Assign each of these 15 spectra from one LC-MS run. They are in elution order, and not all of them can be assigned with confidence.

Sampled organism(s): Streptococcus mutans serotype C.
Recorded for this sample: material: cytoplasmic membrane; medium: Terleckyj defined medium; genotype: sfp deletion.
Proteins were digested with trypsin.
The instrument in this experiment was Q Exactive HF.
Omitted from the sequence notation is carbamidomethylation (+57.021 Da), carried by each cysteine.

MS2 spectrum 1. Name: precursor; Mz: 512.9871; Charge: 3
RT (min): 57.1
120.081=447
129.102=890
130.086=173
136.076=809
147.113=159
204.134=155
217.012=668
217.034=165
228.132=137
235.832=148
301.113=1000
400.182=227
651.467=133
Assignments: 147.113 = y1 +K | 204.134 = y2 +G | 129.102 = y1-H2O | 130.086 = y1-NH3
Peptide: KVENIVKLQIPAGK
ID confidence: uncertain
Close rivals: none in contention

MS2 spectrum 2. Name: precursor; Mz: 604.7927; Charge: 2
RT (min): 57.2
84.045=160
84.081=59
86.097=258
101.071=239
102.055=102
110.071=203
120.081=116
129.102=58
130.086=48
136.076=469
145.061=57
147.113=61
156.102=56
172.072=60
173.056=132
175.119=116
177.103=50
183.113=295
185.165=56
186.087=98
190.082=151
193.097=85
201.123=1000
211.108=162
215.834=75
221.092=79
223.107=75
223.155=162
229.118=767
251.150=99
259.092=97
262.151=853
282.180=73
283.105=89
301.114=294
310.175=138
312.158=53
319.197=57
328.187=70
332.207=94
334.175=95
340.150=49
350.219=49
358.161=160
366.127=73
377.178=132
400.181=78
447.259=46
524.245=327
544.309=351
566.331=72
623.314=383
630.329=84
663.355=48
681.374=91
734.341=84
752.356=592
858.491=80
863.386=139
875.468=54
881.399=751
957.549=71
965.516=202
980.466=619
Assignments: 175.119 = y1 +R | 262.151 = y2 +S | 377.178 = y3 +D | 524.245 = y4 +F | 623.314 = y5 +V | 312.158 = y5(2+) | 752.356 = y6 +E | 881.399 = y7 +E | 980.466 = y8 +V | 229.118 = b2 +EV | 328.187 = b3 +V | 734.341 = y6-H2O | 863.386 = y7-H2O | 211.108 = b2-H2O | 310.175 = b3-H2O | 102.055 = a1 | 201.123 = a2 | 259.092 = internal EE | 340.150 = internal VEE-H2O | 358.161 = internal VEE | 84.045 = immonium E-H2O | 120.081 = immonium F
Peptide: EVVEEVFDSR
ID confidence: secure
Close rivals: none in contention
Further peaks fit a co-eluting peptide: DGQVIGYLGQVHPQTAK/3 at m/z 604.32, with 147.113 = y1 | 173.056 = b2 | 301.114 = b3 | 319.197 = y3 | 400.181 = b4 | 447.259 = y4 | 544.309 = y5 | 965.516 = y9

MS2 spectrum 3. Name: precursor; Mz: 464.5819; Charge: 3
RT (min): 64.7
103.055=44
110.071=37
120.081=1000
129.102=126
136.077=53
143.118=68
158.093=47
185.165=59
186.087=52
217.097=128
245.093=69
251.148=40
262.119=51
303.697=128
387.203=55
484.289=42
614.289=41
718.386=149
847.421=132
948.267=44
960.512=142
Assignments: 484.289 = y4 | 718.386 = y6 +FS | 847.421 = y7 +E | 960.512 = y8 +I | 262.119 = b2 +FN | 129.102 = y1-H2O | 245.093 = b2-NH3 | 158.093 = internal NA-CO | 186.087 = internal NA | 251.148 = internal HL | 110.071 = immonium H | 120.081 = immonium F
Peptide: FNAVIEFSHLSK
ID confidence: probable
Close rivals: none in contention

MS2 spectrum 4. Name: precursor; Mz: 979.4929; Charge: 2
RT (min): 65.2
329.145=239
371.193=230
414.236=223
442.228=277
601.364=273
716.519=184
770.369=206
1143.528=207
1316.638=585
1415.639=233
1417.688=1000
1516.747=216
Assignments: 601.364 = y6 | 1316.638 = y14 | 1417.688 = y15 +T | 1516.747 = y16 +V | 329.145 = b4 | 442.228 = b5 +L | 414.236 = a5 | 371.193 = internal AADL
Peptide: AAADLVTGSNDDAGVAQAIAK
ID confidence: probable
Close rivals: none in contention

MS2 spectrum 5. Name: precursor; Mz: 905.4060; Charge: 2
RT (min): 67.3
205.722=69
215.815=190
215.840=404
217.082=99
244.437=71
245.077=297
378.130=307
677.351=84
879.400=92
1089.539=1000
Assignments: 677.351 = y6 | 879.400 = y8 +SD | 1089.539 = y10 +PL | 245.077 = b2 +DE | 217.082 = a2 | 378.130 = internal FDD
Peptide: DEFDDVPLSDTQETAK
ID confidence: probable
Close rivals: none in contention

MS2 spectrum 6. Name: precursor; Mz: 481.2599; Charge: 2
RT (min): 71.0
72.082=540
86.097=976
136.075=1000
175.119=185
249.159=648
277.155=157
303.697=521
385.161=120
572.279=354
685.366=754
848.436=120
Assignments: 175.119 = y1 +R | 572.279 = y4 +FSY | 685.366 = y5 +L | 848.436 = y6 +Y | 277.155 = b2 +LY | 249.159 = a2 | 86.097 = immonium L/I | 136.075 = immonium Y
Peptide: LYLFSYR
ID confidence: secure
Close rivals: none in contention

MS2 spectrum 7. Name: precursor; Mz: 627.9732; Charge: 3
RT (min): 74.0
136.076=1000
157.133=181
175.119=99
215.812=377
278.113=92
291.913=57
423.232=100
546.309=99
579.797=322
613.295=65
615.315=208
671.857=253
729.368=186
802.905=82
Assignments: 175.119 = y1 +R | 546.309 = y4 +NTR | 423.232 = y7(2+) +LAD | 579.797 = y10(2+) +PTD | 615.315 = y11(2+) +A | 671.857 = y12(2+) +L | 729.368 = y13(2+) +D | 802.905 = y14(2+) +F | 278.113 = b3 +GGY | 136.076 = immonium Y
Peptide: GGYFDLAPTDLADNTRR
ID confidence: secure
Close rivals: none in contention

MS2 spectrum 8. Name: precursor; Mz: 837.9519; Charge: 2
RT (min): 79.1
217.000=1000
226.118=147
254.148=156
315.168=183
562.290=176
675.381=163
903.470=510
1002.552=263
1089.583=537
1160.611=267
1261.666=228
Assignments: 562.290 = y5 | 675.381 = y6 +I | 903.470 = y8 +LD | 1002.552 = y9 +V | 1089.583 = y10 +S | 1160.611 = y11 +A | 1261.666 = y12 +T | 254.148 = b3-H2O | 315.168 = internal ATAA
Peptide: VATAATASVLDIVNSDK
ID confidence: probable
Close rivals: none in contention

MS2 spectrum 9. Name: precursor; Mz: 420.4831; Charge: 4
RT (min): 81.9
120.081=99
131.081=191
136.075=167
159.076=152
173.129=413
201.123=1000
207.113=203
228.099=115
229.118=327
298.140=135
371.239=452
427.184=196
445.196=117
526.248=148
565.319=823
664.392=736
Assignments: 371.239 = y3 +PVR | 565.319 = y5 +GH | 664.392 = y6 +V | 229.118 = b2 +DI | 445.196 = b4 +DT | 427.184 = b4-H2O | 526.248 = b5-H2O | 201.123 = a2 | 131.081 = internal SA-CO | 159.076 = internal SA
Peptide: DIDTVISASIVGHPVR
ID confidence: probable
Close rivals: none in contention

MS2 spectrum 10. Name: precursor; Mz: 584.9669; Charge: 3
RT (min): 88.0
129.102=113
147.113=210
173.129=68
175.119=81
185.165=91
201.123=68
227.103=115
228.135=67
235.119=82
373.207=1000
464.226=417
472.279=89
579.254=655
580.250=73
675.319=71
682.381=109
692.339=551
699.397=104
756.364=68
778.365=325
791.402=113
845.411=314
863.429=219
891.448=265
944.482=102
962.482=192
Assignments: 175.119 = y1 +R | 464.226 = y4 +SMA | 579.254 = y5 +D | 692.339 = y6 +I | 791.402 = y7 +V | 863.429 = b8 | 962.482 = b9 +V | 845.411 = b8-H2O | 944.482 = b9-H2O | 235.119 = internal PH
Peptide: EEIPHSVAVVIDSMAR
ID confidence: probable
Close rivals: none in contention

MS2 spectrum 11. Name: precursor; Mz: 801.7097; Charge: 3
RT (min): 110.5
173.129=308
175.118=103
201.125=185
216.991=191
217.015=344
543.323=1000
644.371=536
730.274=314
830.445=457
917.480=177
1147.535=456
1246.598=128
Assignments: 175.118 = y1 +R | 543.323 = y5 | 644.371 = y6 +T | 830.445 = y7 +W | 917.480 = y8 +S | 1147.535 = y10 +DD | 1246.598 = y11 +V | 201.125 = b2 +SL | 173.129 = a2
Peptide: SLNPECLDDIVDDSWTPAVTR
ID confidence: probable
Close rivals: none in contention

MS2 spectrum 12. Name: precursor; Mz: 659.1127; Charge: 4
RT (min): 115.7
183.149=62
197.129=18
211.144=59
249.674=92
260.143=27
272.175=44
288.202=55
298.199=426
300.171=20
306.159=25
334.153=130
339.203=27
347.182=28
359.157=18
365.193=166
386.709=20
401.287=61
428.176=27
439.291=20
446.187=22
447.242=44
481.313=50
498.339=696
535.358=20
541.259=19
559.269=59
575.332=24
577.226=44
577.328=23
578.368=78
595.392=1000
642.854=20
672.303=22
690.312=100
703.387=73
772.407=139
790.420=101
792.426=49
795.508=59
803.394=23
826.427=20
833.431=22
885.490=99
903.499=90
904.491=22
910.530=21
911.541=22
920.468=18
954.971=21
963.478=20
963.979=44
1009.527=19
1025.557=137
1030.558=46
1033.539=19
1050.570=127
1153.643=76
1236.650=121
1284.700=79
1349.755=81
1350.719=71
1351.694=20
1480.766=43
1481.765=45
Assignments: 288.202 = y2 +IR | 401.287 = y3 +L | 498.339 = y4 +P | 249.674 = y4(2+) | 595.392 = y5 +P | 298.199 = y5(2+) | 795.508 = y7 +SL | 910.530 = y8 +D | 1025.557 = y9 +D | 1153.643 = y10 +K | 577.328 = y10(2+) | 1284.700 = y11 +M | 642.854 = y11(2+) | 792.426 = y13(2+) +WI | 365.193 = b3 +INH | 575.332 = b5 +PI | 703.387 = b6 +Q | 790.420 = b7 +S | 903.499 = b8 +I | 1050.570 = b9 +F | 1236.650 = b10 +W | 1349.755 = b11 +I | 1480.766 = b12 +M | 963.478 = b16(2+) | 481.313 = y4-NH3 | 578.368 = y5-NH3 | 347.182 = b3-H2O | 772.407 = b7-H2O | 386.709 = b7-H2O(2+) | 885.490 = b8-H2O | 1033.539 = b9-NH3 | 954.971 = b16-NH3(2+) | 183.149 = internal PI-CO | 211.144 = internal PI | 260.143 = internal MK | 272.175 = internal WI-CO | 300.171 = internal WI | 306.159 = internal FW-CO | 334.153 = internal FW | 339.203 = internal PIQ | 359.157 = internal KDD | 446.187 = internal KDDS | 911.541 = y8 M+1 | 963.979 = b16(2+) M+1 | 1481.765 = b12 M+1
Peptide: INHPIQSIFWIMKDDSLPPLIR
ID confidence: secure
Close rivals: none in contention

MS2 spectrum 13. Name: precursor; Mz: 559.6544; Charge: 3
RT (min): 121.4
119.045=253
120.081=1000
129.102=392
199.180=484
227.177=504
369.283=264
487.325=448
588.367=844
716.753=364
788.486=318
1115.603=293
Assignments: 487.325 = y5 | 588.367 = y6 +T | 788.486 = y8 +SL | 227.177 = b2 +LL | 129.102 = y1-H2O | 199.180 = a2 | 120.081 = immonium F
Peptide: LLAVEDFTSLTGLGLK
ID confidence: probable
Close rivals: none in contention

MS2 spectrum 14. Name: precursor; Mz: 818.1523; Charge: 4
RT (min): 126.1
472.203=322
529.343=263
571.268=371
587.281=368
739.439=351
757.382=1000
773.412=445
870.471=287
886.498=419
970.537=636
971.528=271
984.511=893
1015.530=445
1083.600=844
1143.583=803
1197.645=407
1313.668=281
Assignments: 587.281 = y5 | 757.382 = y7 +GI | 870.471 = y8 +I | 984.511 = y9 +N | 1083.600 = y10 +V | 472.203 = b4 | 571.268 = b5 +V
Peptide: DVEQVFVAPGNDGMTLDGLDLVNIGISEHSK
ID confidence: uncertain
Close rivals: none in contention
Further peaks fit a co-eluting peptide: DRVGVIVSSGIGGLQELEDQIIR/3 at m/z 818.45, with 529.343 = y4 | 773.412 = y6 | 886.498 = y7 | 970.537 = b10

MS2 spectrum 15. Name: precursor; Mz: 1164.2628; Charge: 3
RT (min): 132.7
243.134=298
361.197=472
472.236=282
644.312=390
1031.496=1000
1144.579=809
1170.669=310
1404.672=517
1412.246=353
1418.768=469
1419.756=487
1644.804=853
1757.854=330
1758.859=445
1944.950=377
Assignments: 1031.496 = y9 | 1144.579 = y10 +I | 1644.804 = y15 | 243.134 = b2 +IE | 472.236 = b5 +TGA
Peptide: IETGAVLTNGTYIVDSVIGENTVITHSMIEASR
ID confidence: uncertain
Close rivals: none in contention